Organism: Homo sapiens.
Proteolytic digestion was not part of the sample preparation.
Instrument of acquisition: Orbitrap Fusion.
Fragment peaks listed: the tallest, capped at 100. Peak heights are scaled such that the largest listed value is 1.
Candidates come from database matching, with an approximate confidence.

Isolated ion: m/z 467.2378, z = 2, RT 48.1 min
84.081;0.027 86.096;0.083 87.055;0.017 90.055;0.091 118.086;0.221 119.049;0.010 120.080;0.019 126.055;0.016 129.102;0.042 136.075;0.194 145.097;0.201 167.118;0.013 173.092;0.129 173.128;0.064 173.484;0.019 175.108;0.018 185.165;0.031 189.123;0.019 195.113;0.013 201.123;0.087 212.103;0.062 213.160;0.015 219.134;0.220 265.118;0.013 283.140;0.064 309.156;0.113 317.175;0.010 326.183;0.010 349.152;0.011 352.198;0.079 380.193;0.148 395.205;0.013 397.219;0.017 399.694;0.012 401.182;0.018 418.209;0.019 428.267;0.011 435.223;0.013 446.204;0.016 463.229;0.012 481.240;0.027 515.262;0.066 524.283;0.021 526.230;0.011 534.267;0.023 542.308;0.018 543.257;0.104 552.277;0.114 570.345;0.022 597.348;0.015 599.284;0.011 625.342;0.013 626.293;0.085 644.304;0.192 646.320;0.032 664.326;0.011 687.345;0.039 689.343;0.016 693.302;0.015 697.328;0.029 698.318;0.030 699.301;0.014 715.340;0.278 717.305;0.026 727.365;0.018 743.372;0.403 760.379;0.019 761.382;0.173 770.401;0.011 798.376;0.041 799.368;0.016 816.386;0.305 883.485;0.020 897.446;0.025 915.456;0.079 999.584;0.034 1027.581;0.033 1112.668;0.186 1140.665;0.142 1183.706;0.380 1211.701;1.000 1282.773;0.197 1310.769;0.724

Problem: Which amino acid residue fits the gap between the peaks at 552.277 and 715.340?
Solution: The interval measures 163.063 and matches tyrosine (Y), residue mass 163.063.

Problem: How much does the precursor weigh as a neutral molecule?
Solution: Subtract 1.00728 from the m/z and multiply the result by 2: 932.461 Da.

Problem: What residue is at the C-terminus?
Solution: Valine (V)

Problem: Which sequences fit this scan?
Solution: TAPPNAYTV, secure

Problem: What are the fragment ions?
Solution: 118.09 (y1 +V) | 219.13 (y2 +T) | 664.33 (y6) | 761.38 (y7 +P) | 173.09 (b2 +TA) | 481.24 (b5 +PPN) | 552.28 (b6 +A) | 715.34 (b7 +Y) | 816.39 (b8 +T) | 201.12 (y2-H2O) | 435.22 (y4-H2O) | 646.32 (y6-H2O) | 743.37 (y7-H2O) | 463.23 (b5-H2O) | 534.27 (b6-H2O) | 697.33 (b7-H2O) | 698.32 (b7-NH3) | 798.38 (b8-H2O) | 799.37 (b8-NH3) | 145.10 (a2) | 524.28 (a6) | 687.35 (a7) | 283.14 (PNA internal) | 309.16 (PPN internal) | 349.15 (NAY internal) | 380.19 (APPN internal) | 446.20 (PNAY internal) | 543.26 (PPNAY internal) | 644.30 (PPNAYT internal) | 87.06 (immonium N) | 136.08 (immonium Y)

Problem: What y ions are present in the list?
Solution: y1, y2, y6 and y7.

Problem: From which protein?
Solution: Dolichyl-diphosphooligosaccharide--protein glycosyltransferase 48 kDa subunit (DDOST, P39656), residues 319 to 327.

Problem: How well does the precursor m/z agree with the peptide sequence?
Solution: theoretical_mz=467.2374; error=+0.7 ppm.

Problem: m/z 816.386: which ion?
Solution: The m/z 816.386 peak is b8, meaning the first 8 residues (TAPPNAYT), charge 1+.